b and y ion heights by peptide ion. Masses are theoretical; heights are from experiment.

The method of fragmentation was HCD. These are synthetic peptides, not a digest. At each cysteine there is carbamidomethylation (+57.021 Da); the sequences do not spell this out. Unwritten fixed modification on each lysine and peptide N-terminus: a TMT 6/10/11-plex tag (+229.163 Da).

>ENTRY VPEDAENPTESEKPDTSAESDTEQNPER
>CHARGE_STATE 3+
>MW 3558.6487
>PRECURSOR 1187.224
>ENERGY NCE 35
175.12 / 15 "y1"
329.24 / 100 "b1"
401.21 / 13 "y3"
515.26 / 5 "y4"
555.33 / 8 "b3"
643.32 / 15 "y5"
670.36 / 36 "b4"
741.40 / 5 "b5"
772.36 / 5 "y6"
870.44 / 13 "b6"
873.41 / 49 "y7"
942.98 / 38 "b13(2+)"
984.48 / 23 "b7"
988.43 / 3 "y8"
1016.98 / 23 "y16(2+)"
1049.02 / 26 "b15(2+)"
1075.47 / 15 "y9"
1081.51 / 5 "y17(2+)"
1125.02 / 23 "y18(2+)"
1189.54 / 3 "y19(2+)"
1204.51 / 8 "y10"
1240.07 / 3 "y20(2+)"
1243.10 / 5 "b19(2+)"
1275.54 / 8 "y11"
1288.59 / 31 "y21(2+)"
1311.63 / 5 "b10"
1344.13 / 13 "b21(2+)"
1345.61 / 13 "y22(2+)"
1362.58 / 8 "y12"
1445.65 / 18 "y24(2+)"
1459.18 / 3 "b23(2+)"
1463.62 / 28 "y13"
1503.17 / 3 "y25(2+)"
1527.70 / 5 "b12"
1578.65 / 3 "y14"
1616.22 / 36 "y27(2+)"
1675.70 / 26 "y15"
1693.28 / 3 "b27(2+)"

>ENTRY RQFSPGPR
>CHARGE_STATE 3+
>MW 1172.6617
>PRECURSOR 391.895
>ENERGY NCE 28
175.12 / 25 "y1"
193.64 / 19 "b1(2+)"
213.63 / 22 "y4(2+)"
257.67 / 10 "b2(2+)"
329.19 / 8 "y3"
331.20 / 8 "b3(2+)"
374.72 / 29 "b4(2+)"
386.27 / 5 "b1"
426.25 / 98 "y4"
451.76 / 100 "b6(2+)"
500.28 / 13 "b7(2+)"
513.28 / 22 "y5"
660.35 / 11 "y6"
788.40 / 5 "y7"

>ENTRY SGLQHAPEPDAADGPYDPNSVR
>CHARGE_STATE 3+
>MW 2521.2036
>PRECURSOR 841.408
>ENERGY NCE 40
175.12 / 13 "y1"
274.19 / 2 "y2"
317.20 / 4 "b1"
361.22 / 2 "y3"
374.22 / 11 "b2"
376.72 / 17 "b5(2+)"
412.23 / 6 "b6(2+)"
487.31 / 32 "b3"
525.28 / 3 "b8(2+)"
572.32 / 100 "y5"
615.37 / 83 "b4"
687.34 / 3 "y6"
752.43 / 19 "b5"
823.46 / 9 "b6"
850.41 / 1 "y7"
947.46 / 4 "y8"
1004.48 / 19 "y9"
1049.56 / 1 "b8"
1119.51 / 3 "y10"
1190.54 / 1 "y11"
1261.58 / 4 "y12"
1473.66 / 2 "y14"

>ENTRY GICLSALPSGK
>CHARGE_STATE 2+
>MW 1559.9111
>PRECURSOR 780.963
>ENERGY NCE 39
287.19 / 23 "b1"
376.28 / 9 "y1"
400.28 / 22 "b2"
433.30 / 13 "y2"
520.33 / 6 "y3"
560.31 / 31 "b3"
617.38 / 100 "y4"
673.39 / 16 "b4"
730.47 / 15 "y5"
760.42 / 31 "b5"
801.50 / 8 "y6"
831.46 / 40 "b6"
888.54 / 10 "y7"
944.54 / 25 "b7"
1001.62 / 4 "y8"
1161.65 / 3 "y9"

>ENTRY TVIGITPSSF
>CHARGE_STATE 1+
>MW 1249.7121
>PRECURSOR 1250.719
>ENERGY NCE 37
166.09 / 1 "y1"
253.12 / 2 "y2"
331.22 / 43 "b1"
340.15 / 1 "y3"
430.29 / 64 "b2"
437.20 / 7 "y4"
538.25 / 2 "y5"
543.37 / 36 "b3"
600.39 / 100 "b4"
713.48 / 29 "b5"
814.52 / 10 "b6"